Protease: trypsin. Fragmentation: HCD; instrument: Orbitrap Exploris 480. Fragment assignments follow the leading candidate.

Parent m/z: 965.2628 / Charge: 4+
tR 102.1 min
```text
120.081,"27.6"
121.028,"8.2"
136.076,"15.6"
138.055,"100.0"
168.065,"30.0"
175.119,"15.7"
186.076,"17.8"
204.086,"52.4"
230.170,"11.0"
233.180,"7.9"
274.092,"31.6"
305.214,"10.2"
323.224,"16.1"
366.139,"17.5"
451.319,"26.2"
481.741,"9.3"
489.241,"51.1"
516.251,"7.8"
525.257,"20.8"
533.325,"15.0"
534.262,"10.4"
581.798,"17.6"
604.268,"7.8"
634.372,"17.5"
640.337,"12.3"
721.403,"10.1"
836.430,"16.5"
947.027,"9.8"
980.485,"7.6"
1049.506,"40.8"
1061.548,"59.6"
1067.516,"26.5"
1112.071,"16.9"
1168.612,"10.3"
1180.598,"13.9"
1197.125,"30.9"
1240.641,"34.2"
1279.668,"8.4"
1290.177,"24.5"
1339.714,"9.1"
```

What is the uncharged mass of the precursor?
The expression (m/z − 1.00728) × 4 evaluates to 3857.022 Da.

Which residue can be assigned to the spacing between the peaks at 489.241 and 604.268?
Observed difference: 115.027. Matching residue: aspartate (D). Residue mass: 115.027.

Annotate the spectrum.
175.119 -> y1 | 489.241 -> y4 | 604.268 -> y5 | 1061.548 -> y18++ | 1112.071 -> y19++ | 1168.612 -> y20++ | 1197.125 -> y21++ | 1240.641 -> y22++ | 1290.177 -> y23++ | 1339.714 -> y24++ | 533.325 -> b2 | 634.372 -> b3 | 721.403 -> b4 | 836.430 -> b5 | 980.485 -> b7 | 1067.516 -> b8 | 1180.598 -> b9 | 1279.668 -> b10 | 1049.506 -> b8-H2O | 136.076 -> imm. Y | 305.214 -> tag ion

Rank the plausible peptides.
#1 [TMTpro]-EVTSDSGSIVVSGLTPGVEYVYTIQVLRDGQER - good, 90%